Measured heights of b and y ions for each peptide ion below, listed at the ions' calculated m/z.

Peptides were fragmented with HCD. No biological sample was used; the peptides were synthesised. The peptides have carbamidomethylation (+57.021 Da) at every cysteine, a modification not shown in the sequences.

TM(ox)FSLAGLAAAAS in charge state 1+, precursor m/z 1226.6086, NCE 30
249.090(999)[b(2)] 396.159(869)[b(3)] 483.191(559)[b(4)] 596.275(260)[b(5)] 667.312(549)[b(6)] 724.333(380)[b(7)] 837.417(619)[b(8)] 908.455(739)[b(9)] 979.492(380)[b(10)] 1050.529(270)[b(11)]

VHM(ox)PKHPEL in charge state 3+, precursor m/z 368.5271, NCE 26
132.102(776)[y(1)] 237.135(999)[b(2)] 261.145(66)[y(2)] 358.197(946)[y(3)] 373.692(683)[b(6) 2+] 384.170(434)[b(3)] 422.218(237)[b(7) 2+] 434.223(158)[y(7) 2+] 486.740(579)[b(8) 2+] 502.753(946)[y(8) 2+]
609.318(158)[b(5)] 720.404(368)[y(6)] 867.439(66)[y(7)]

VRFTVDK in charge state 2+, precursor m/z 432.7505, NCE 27
147.113(470)[y(1)] 252.650(10)[b(4) 2+] 256.177(50)[b(2)] 262.140(300)[y(2)] 359.698(20)[b(6) 2+] 361.208(30)[y(3)] 403.245(20)[b(3)] 462.256(20)[y(4)] 504.293(180)[b(4)] 603.361(380)[b(5)]
609.324(70)[y(5)] 718.388(999)[b(6)]

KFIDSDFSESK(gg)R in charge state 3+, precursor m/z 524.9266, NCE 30
175.119(100)[y(1)] 252.644(40)[b(4) 2+] 276.171(50)[b(2)] 317.169(20)[y(4) 2+] 360.685(130)[y(5) 2+] 389.255(110)[b(3)] 417.257(130)[y(2)] 434.220(80)[y(6) 2+] 470.724(30)[b(8) 2+] 504.289(899)[y(3)]
535.245(20)[b(9) 2+] 591.314(70)[b(5)] 592.763(30)[y(9) 2+] 633.331(709)[y(4)] 649.305(30)[y(10) 2+] 706.341(999)[b(6)] 720.363(899)[y(5)] 722.839(20)[y(11) 2+] 853.409(270)[b(7)] 867.432(90)[y(6)]
940.441(80)[b(8)] 982.459(20)[y(7)] 1069.491(50)[y(8)] 1184.518(50)[y(9)]

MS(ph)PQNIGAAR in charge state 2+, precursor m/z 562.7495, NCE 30
175.119(120)[y(1)] 246.156(80)[y(2)] 299.046(210)[b(2)] 317.193(80)[y(3)] 374.215(999)[y(4)] 413.730(799)[y(8) 2+] 487.299(360)[y(5)] 601.342(869)[y(6)] 729.400(649)[y(7)] 826.453(460)[y(8)]
993.451(20)[y(9)]

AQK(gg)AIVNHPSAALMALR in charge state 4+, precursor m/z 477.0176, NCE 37
175.119(509)[y(1)] 200.103(170)[b(2)] 245.644(30)[y(4) 2+] 288.203(230)[y(2)] 359.240(889)[y(3)] 442.241(240)[b(3)] 465.265(30)[y(9) 2+] 488.770(40)[b(8) 2+] 490.281(999)[y(4)] 513.278(90)[b(4)]
537.296(20)[b(9) 2+] 580.812(20)[b(10) 2+] 603.365(140)[y(5)] 616.331(60)[b(11) 2+] 626.362(60)[b(5)] 640.351(30)[y(12) 2+] 651.849(50)[b(12) 2+] 725.430(20)[b(6)] 832.471(50)[y(8)] 929.524(170)[y(9)]
976.532(50)[b(8)]

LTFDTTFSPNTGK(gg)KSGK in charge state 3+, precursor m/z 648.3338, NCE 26
147.113(40)[y(1)] 204.134(20)[y(2)] 215.139(509)[b(2)] 291.166(70)[y(3)] 419.261(40)[y(4)] 467.259(10)[y(8) 2+] 477.234(70)[b(4)] 515.786(190)[y(9) 2+] 559.302(210)[y(10) 2+] 578.282(20)[b(5)]
632.836(270)[y(11) 2+] 679.330(10)[b(6)] 683.360(320)[y(12) 2+] 718.421(50)[y(6)] 733.884(480)[y(13) 2+] 791.397(480)[y(14) 2+] 819.468(40)[y(7)] 864.931(999)[y(15) 2+] 915.455(270)[y(16) 2+] 933.511(30)[y(8)]
1030.564(230)[y(9)] 1117.596(130)[y(10)] 1264.664(40)[y(11)]

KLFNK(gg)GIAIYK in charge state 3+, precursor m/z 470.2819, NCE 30
147.113(350)[y(1)] 242.186(150)[b(2)] 247.652(20)[y(4) 2+] 304.194(40)[y(5) 2+] 310.176(909)[y(2)] 373.221(70)[b(5) 2+] 389.255(120)[b(3)] 401.732(50)[b(6) 2+] 423.260(310)[y(3)] 453.774(130)[y(7) 2+]
458.274(60)[b(7) 2+] 494.297(999)[y(4)] 503.298(140)[b(4)] 510.795(60)[y(8) 2+] 584.330(110)[y(9) 2+] 607.381(300)[y(5)] 664.403(729)[y(6)] 745.436(80)[b(5)] 802.457(110)[b(6)] 986.578(50)[b(8)]
1020.584(40)[y(8)]